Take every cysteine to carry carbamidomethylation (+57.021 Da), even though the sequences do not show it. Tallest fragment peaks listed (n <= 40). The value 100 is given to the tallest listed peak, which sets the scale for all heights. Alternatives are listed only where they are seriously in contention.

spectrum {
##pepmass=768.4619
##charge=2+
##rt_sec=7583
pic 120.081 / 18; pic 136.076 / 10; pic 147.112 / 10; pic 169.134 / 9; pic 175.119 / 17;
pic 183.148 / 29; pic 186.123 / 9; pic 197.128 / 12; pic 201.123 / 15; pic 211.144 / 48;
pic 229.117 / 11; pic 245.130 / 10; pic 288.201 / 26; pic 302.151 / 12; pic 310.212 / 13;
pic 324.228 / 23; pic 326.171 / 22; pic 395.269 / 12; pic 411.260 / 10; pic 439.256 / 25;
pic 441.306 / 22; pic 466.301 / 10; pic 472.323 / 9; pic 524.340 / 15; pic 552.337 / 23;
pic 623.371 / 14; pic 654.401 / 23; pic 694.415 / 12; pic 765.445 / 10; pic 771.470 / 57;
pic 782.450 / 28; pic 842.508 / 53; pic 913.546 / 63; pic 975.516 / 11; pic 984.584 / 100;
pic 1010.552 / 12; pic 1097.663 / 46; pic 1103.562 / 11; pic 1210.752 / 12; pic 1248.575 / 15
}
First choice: LDPLLAAAGELAILR (0.99)
Theoretical neutral mass: 1534.9083 Da; Mass error: +0.6 ppm; Cleavages seen: 10 of 14; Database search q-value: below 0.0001; Neutral mass: 1534.909 Da
Fragment assignments: 984.584 = y10 | 913.546 = y9 | 771.470 = y7 | 842.508 = y8 | 211.144 = internal PL | 1097.663 = y11 | 183.148 = internal PL-CO | 288.201 = y2 | 439.256 = b4 | 654.401 = y13²⁺ | 552.337 = b5 | 324.228 = internal PLL | 326.171 = b3 | 175.119 = y1 | 524.340 = a5 | 201.123 = a2 | 623.371 = b6 | 694.415 = b7 | 1210.752 = y12 | 229.117 = b2 | 466.301 = internal PLLAA | 411.260 = a4 | 765.445 = b8 | 472.323 = y4

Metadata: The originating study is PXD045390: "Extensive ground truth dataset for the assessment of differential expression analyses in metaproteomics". Cleaved with trypsin. Spectra from Orbitrap Exploris 480, fragmentation method HCD.